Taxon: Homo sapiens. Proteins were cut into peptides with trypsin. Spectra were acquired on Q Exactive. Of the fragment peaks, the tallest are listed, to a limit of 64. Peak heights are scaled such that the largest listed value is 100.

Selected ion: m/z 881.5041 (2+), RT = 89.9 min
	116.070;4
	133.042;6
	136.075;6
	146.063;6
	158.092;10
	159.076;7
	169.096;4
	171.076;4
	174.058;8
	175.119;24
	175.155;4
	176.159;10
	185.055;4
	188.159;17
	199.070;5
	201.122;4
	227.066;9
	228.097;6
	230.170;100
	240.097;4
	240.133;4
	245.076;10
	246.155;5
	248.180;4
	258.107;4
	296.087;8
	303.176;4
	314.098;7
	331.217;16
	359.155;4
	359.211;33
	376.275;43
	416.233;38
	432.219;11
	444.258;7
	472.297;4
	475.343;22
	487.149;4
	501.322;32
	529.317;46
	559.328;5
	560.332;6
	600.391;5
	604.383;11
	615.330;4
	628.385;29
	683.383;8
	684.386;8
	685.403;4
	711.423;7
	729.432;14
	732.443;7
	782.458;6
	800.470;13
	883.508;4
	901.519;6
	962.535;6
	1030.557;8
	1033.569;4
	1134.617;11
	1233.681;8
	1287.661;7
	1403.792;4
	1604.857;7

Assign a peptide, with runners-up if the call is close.
[TMT6plex]-EGIVTATEQEVK[TMT6plex] (secure)

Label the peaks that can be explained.
230.17 = tag ion | 529.32 = b3 | 376.28 = y1 | 416.23 = b2 | 359.21 = b1 | 501.32 = a3 | 628.39 = b4 | 475.34 = y2 | 331.22 = a1 | 729.43 = b5 | 800.47 = b6 | 604.38 = y3 | 1134.62 = y8 | 1030.56 = b8 | 1233.68 = y9 | 711.42 = b5-18 | 732.44 = y4 | 1287.66 = b10 | 901.52 = b7 | 782.46 = b6-18 | 962.54 = y6 | 600.39 = a4 | 258.11 = int. EQ | 883.51 = b7-18 | 1403.79 = y11 | 1033.57 = y7 | 359.16 = int. TEQ | 201.12 = int. VT | 240.10 = int. EQ-18